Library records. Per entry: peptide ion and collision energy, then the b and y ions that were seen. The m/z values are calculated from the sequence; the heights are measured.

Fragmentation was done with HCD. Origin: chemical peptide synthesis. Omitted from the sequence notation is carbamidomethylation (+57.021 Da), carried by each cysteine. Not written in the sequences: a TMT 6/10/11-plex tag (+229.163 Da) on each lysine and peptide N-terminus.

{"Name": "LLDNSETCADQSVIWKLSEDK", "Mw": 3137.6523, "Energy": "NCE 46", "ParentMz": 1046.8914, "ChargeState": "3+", "data": [[343.254,810,"b1+"],[376.276,720,"y1+"],[456.338,360,"b2+"],[491.303,160,"y2+"],[571.365,1000,"b3+"],[589.363,30,"y6++"],[620.345,100,"y3+"],[682.403,20,"y7++"],[685.408,400,"b4+"],[707.377,270,"y4+"],[772.440,360,"b5+"],[820.461,250,"y5+"],[901.483,460,"b6+"],[1002.531,200,"b7+"],[1162.561,60,"b8+"],[1177.719,60,"y6+"],[1233.598,60,"b9+"],[1348.625,160,"b10+"],[1363.799,40,"y7+"]]}

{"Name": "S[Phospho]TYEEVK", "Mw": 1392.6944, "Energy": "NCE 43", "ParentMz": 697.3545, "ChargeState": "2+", "data": [[376.276,1000,"y1+"],[397.169,120,"b1+"],[475.344,500,"y2+"],[604.387,330,"y3+"],[733.429,180,"y4+"],[896.493,120,"y5+"],[997.540,80,"y6+"]]}

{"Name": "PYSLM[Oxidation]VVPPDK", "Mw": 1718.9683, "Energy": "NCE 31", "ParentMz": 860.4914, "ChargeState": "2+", "data": [[376.276,348,"y1+"],[490.286,65,"b2+"],[491.303,22,"y2+"],[577.318,65,"b3+"],[588.355,43,"y3+"],[685.408,1000,"y4+"],[690.402,109,"b4+"],[784.477,152,"y5+"],[837.438,87,"b5+"],[883.545,43,"y6+"],[936.506,196,"b6+"],[1030.580,43,"y7+"],[1035.575,478,"b7+"],[1344.707,65,"b10+"]]}

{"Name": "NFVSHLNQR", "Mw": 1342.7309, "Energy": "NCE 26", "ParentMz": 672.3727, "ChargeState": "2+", "data": [[175.119,1000,"y1+"],[303.178,500,"y2+"],[344.213,710,"b1+"],[417.220,395,"y3+"],[491.282,579,"b2+"],[521.288,290,"b7++"],[530.305,211,"y4+"],[585.317,263,"b8++"],[590.350,816,"b3+"],[667.363,368,"y5+"],[677.382,526,"b4+"],[754.395,763,"y6+"],[814.441,368,"b5+"],[853.464,658,"y7+"],[927.525,342,"b6+"],[1000.532,842,"y8+"],[1041.568,263,"b7+"],[1169.626,658,"b8+"]]}

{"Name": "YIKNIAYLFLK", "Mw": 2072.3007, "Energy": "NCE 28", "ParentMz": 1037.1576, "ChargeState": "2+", "data": [[376.276,1000,"y1+"],[393.234,220,"b1+"],[489.360,450,"y2+"],[506.318,310,"b2+"],[636.428,540,"y3+"],[719.447,220,"b8++"],[749.512,340,"y4+"],[784.502,290,"y9++"],[792.981,290,"b9++"],[841.044,390,"y10++"],[849.523,490,"b10++"],[863.576,360,"b3+"],[912.576,290,"y5+"],[983.613,370,"y6+"],[1090.703,280,"b5+"],[1161.740,330,"b6+"],[1210.740,180,"y8+"],[1437.887,220,"b8+"]]}

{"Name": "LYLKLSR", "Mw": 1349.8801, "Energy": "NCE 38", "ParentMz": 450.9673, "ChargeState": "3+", "data": [[175.119,560,"y1+"],[262.151,60,"y2+"],[343.254,210,"b1+"],[366.750,40,"y4++"],[375.235,60,"y3+"],[423.292,70,"y5++"],[488.833,1000,"b4++"],[504.824,330,"y6++"],[506.318,290,"b2+"],[545.375,330,"b5++"],[588.891,430,"b6++"],[619.402,100,"b3+"],[732.493,30,"y4+"],[845.577,20,"y5+"],[1008.640,40,"y6+"]]}

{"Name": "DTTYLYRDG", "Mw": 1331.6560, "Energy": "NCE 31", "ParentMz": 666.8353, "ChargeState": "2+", "data": [[191.066,110,"y2+"],[345.197,740,"b1+"],[347.167,130,"y3+"],[446.245,130,"b2+"],[510.231,220,"y4+"],[547.292,420,"b3+"],[571.806,750,"b7++"],[629.319,780,"b8++"],[710.356,920,"b4+"],[786.378,130,"y6+"],[823.440,1000,"b5+"],[887.426,130,"y7+"],[986.503,360,"b6+"],[988.473,760,"y8+"]]}

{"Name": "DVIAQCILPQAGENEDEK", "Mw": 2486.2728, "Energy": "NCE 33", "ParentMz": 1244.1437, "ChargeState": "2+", "data": [[345.197,350,"b1+"],[376.276,300,"y1+"],[444.266,540,"b2+"],[505.318,650,"y2+"],[557.350,720,"b3+"],[620.345,160,"y3+"],[628.387,590,"b4+"],[673.325,40,"y10++"],[749.388,80,"y4+"],[756.445,480,"b5+"],[863.431,180,"y5+"],[916.476,540,"b6+"],[992.473,40,"y6+"],[1029.560,660,"b7+"],[1049.495,260,"y7+"],[1120.532,190,"y8+"],[1142.644,930,"b8+"],[1248.591,30,"y9+"],[1345.643,1000,"y10+"],[1367.755,40,"b10+"],[1458.727,170,"y11+"],[1571.811,40,"y12+"],[1731.842,20,"y13+"]]}